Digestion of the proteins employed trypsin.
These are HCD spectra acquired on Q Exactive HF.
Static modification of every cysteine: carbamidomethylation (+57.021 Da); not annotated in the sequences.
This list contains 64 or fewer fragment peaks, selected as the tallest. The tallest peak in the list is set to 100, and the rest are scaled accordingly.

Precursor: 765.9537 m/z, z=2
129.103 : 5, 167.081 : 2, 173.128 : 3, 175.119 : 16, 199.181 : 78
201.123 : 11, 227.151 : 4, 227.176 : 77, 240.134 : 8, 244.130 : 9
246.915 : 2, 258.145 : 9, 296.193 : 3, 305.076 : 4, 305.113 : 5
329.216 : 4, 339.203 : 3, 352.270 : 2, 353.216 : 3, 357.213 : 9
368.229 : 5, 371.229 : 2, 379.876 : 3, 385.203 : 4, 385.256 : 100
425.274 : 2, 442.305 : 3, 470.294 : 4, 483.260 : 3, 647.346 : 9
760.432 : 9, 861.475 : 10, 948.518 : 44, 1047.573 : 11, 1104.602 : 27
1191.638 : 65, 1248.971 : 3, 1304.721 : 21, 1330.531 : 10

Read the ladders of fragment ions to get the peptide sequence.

From precursor m/z 765.9537 and charge 2+, the neutral mass comes to 1529.893 Da.

y ladder as read from the C-terminus, with water plus a proton (19.018) as the base:
y1 175.119: +156.101 = R
y3 385.256: +210.137 = a gap (could be L/I + P, in either order)
y5 647.346: +262.090 = a gap (could be D + F, or M + M, in either order)
y6 760.432: +113.086 = L/I
y7 861.475: +101.043 = T
y8 948.518: +87.043 = S
y9 1047.573: +99.055 = V
y10 1104.602: +57.029 = G
y11 1191.638: +87.036 = S
y12 1304.721: +113.083 = L/I
What is left from the last y ion to MH+: 226.18 = tentatively L/I + L/I

Reading, N- to C-terminus: {226.18}LSGVSTL{262.090}{210.137}R (unresolved stretches are given as masses). Read L as L or I.

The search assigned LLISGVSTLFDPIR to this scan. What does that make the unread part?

- LL: calculated 226.168, observed 226.18
- FD: calculated 262.095, observed 262.090
- PI: calculated 210.137, observed 210.137
The whole peptide comes to 1529.882 Da, against 1529.893 measured.

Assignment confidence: 99%
Annotation: y1 +R at 175.12, y3 +PI at 385.26, y5 +FD at 647.35, y6 +L at 760.43, y7 +T at 861.48, y8 +S at 948.52, y9 +V at 1047.57, y10 +G at 1104.60, y11 +S at 1191.64, y12 +I at 1304.72, b2 +LL at 227.18, y3-NH3 at 368.23, y4-NH3 at 483.26, a2 at 199.18, int. IS-CO at 173.13, int. IS at 201.12, int. ISG-H2O at 240.13, int. SGV at 244.13, int. ISG at 258.15, int. ISGV at 357.21, int. LISG at 371.23